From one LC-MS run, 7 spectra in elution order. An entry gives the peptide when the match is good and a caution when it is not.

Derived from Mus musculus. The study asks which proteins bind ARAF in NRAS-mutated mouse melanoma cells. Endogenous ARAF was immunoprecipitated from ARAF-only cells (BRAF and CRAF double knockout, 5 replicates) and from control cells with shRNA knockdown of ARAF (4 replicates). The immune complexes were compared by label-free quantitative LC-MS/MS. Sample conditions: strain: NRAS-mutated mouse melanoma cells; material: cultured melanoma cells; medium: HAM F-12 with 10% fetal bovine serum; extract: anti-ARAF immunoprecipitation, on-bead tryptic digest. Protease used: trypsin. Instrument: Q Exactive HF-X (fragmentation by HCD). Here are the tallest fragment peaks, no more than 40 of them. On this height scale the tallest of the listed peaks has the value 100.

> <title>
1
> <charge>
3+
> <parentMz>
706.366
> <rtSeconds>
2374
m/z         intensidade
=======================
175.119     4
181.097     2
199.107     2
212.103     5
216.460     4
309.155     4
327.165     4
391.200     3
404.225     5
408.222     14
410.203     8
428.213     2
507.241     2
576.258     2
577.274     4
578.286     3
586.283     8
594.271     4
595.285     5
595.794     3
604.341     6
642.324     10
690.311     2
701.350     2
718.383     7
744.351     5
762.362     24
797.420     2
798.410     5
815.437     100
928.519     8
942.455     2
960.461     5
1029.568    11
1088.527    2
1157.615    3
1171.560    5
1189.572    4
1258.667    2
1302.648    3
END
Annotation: no ion series assigned
Proposed peptide: not identified

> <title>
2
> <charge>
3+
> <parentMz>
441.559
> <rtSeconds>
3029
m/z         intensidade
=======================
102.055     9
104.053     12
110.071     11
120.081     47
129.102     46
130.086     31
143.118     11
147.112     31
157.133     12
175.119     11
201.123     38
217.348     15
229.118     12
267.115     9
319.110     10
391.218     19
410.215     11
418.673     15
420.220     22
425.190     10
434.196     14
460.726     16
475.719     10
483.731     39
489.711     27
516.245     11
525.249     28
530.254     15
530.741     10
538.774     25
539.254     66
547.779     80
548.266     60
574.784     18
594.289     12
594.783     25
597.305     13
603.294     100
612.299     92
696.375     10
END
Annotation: no ion series assigned
Proposed peptide: not identified

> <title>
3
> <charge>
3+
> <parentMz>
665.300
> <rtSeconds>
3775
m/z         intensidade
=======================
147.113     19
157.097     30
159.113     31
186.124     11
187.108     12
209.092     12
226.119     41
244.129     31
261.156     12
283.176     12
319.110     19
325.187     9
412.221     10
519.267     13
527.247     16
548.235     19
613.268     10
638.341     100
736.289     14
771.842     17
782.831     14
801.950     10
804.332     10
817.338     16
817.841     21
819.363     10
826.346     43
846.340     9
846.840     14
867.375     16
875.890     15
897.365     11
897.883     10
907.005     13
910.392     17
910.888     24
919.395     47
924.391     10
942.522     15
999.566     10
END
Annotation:
- y(1)+ +K, 147.113
- y(2)+ +N, 261.156
- y(15)++, 782.831
- y(16)++ +S, 826.346
- y(17)++ +V, 875.890
- y(18)++ +S, 919.395
- y(18)+++, 613.268
- b(2)+ +GV, 157.097
- b(3)+ +S, 244.129
- y(16)-H2O++, 817.338
- y(16)-NH3++, 817.841
- y(17)-NH3++, 867.375
- y(18)-H2O++, 910.392
- y(18)-NH3++, 910.888
- b(3)-H2O+, 226.119
- b(4)-H2O+, 325.187
- b(5)-H2O+, 412.221
- VS-CO internal, 159.113
- VS internal, 187.108
Proposed peptide: GVSVSSGTGLPDMTGSVYNK plus a calcium ion in place of two protons (+37.947 Da), site not determined
Certainty: tentative

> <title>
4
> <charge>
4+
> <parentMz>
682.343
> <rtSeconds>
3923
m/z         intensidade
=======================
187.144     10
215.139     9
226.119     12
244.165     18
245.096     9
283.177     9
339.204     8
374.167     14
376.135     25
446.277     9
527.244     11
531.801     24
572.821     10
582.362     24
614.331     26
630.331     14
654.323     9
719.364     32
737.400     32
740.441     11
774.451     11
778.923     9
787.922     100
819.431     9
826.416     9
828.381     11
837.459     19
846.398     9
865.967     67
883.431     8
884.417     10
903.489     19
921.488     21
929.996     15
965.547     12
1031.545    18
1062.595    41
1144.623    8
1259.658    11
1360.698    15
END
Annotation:
- y(2)+ +PK, 244.165
- y(5)+ +PIQ, 582.362
- y(7)+ +SA, 740.441
- y(9)+ +PQ, 965.547
- y(10)+ +P, 1062.595
- y(10)++, 531.801
- y(13)++ +PM(+15.99)M, 719.364
- b(10)+, 846.398
- b(10)-H2O+, 828.381
- PIQ internal, 339.204
- PM(+15.99)M internal, 376.135
Proposed peptide: AAASAQTSSAVETLPM(+15.99)MPPQSAPIQPK selected as M+1
Certainty: tentative
Other possibilities: AAASAQTSSAVETLPMM(+15.99)PPQSAPIQPK selected as M+1 - tentative
The site of the modification is ambiguous.
Protein match: Treacle protein (Tcof1, O08784)

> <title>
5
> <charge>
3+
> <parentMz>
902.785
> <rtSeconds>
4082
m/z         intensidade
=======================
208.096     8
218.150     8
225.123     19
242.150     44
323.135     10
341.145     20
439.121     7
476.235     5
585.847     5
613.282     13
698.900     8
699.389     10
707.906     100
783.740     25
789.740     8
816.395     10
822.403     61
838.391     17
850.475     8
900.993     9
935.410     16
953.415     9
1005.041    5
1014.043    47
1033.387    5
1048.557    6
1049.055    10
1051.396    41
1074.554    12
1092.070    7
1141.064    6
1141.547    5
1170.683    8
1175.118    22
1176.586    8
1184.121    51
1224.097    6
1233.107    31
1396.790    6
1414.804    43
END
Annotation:
- y(2)+ +AK, 218.150
- y(4)+ +EE, 476.235
- y(10)+, 1170.683
- y(10)++, 585.847
- y(12)+ +PF, 1414.804
- y(12)++, 707.906
- y(15)++ +GLD, 850.475
- y(16)++ +T, 900.993
- y(18)++ +PE, 1014.043
- y(20)++ +SS(+79.97), 1141.064
- y(22)++ +PS, 1233.107
- y(22)+++, 822.403
- b(2)+ +LQ, 242.150
- y(12)-H2O+, 1396.790
- y(12)-H2O++, 698.900
- y(12)-NH3++, 699.389
- y(18)-H2O++, 1005.041
- y(19)-H3PO4++, 1048.557
- y(20)-H3PO4++, 1092.070
- y(22)-H3PO4++, 1184.121
- y(22)-H2O++, 1224.097
- b(2)-NH3+, 225.123
- PSSS(+79.97) internal, 439.121
- PETGLD internal, 613.282
- y(19)-H3PO4++ 13C, 1049.055
Proposed peptide: LQPSSS(+79.97)PETGLDPFPSRILKEEAK
Certainty: fairly confident
Chemical formula: C116H189N30O42P | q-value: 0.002 | Protein match: Ataxin-2-like protein (Atxn2l, Q7TQH0)

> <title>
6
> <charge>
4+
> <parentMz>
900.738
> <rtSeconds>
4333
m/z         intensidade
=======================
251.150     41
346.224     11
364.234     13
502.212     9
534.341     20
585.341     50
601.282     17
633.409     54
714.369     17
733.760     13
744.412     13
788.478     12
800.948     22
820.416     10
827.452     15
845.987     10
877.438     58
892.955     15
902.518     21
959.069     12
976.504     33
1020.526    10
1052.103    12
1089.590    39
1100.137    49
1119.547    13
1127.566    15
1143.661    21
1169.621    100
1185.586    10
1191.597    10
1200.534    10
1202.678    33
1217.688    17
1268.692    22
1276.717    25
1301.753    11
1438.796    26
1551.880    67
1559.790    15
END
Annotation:
- y(13)++, 788.478
- y(14)++ +D, 845.987
- y(15)++ +I, 902.518
- y(16)++ +I, 959.069
- y(19)++ +PGQ, 1100.137
- y(19)+++, 733.760
- y(20)++ +S, 1143.661
- b(11)+, 1200.534
Proposed peptide: IGELEVGQMENISPGQIIDEPIRPVNIPRKEK selected as M+1
Certainty: tentative

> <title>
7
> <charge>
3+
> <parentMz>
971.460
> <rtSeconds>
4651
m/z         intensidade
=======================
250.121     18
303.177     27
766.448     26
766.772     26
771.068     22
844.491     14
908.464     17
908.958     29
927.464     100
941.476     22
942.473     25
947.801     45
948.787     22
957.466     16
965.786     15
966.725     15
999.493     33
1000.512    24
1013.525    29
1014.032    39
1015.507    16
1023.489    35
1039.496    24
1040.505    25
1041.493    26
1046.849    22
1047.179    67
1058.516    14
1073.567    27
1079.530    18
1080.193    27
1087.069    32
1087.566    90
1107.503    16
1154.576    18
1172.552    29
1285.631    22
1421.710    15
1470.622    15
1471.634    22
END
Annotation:
- y(2)+ +QR, 303.177
- y(8)+, 999.493
- b(9)+, 1107.503
- a(9)+, 1079.530
- prec-NH3+++, 965.786
Proposed peptide: FNKEQQNAFYEILHLPNLNEEQR with a calcium ion in place of two protons (+37.947 Da); the site is not settled
Certainty: doubtful